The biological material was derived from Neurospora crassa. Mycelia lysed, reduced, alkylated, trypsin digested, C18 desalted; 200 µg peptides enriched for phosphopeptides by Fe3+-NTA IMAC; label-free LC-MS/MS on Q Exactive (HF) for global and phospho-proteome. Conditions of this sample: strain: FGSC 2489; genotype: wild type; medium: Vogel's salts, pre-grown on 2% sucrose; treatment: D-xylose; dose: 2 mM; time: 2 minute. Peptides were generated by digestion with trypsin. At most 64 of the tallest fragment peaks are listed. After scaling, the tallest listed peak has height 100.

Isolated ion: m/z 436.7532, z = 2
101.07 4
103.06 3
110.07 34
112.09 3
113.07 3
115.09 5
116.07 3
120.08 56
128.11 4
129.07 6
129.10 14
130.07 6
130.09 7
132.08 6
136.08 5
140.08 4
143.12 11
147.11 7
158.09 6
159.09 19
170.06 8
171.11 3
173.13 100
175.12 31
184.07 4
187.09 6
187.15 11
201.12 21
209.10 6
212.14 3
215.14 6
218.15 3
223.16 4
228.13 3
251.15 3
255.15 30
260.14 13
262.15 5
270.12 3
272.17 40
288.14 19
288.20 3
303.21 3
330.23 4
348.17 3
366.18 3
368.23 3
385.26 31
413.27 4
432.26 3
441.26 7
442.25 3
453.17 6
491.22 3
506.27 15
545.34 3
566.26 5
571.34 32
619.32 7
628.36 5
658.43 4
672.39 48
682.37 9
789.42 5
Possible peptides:
#1 SLTWIPR	0.99
Mods: none | Theoretical neutral mass: 871.4916 Da | Precursor error: +0.3 ppm | Cleavages seen: 5 of 6 | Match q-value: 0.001 | From protein: precorrin-2 dehydrogenase (NCU07585, Q7SBH1) | Species: Neurospora crassa | Termini: one end was not made by the enzyme | Residues whose order the peaks leave open: S1-L2
Assigned peaks:
a(2) 173.13
y(5) 672.39
y(2) 272.17
y(4) 571.34
y(3) 385.26
y(1) 175.12
y(2)-17 255.15
b(2) 201.12
W immonium 159.09
int TW 288.14
int TW-28 260.14
int LT-28 187.15
y(1)-17 158.09
int LT 215.14
int TW-18 270.12
R-17 immonium 112.09
y(3)-17 368.23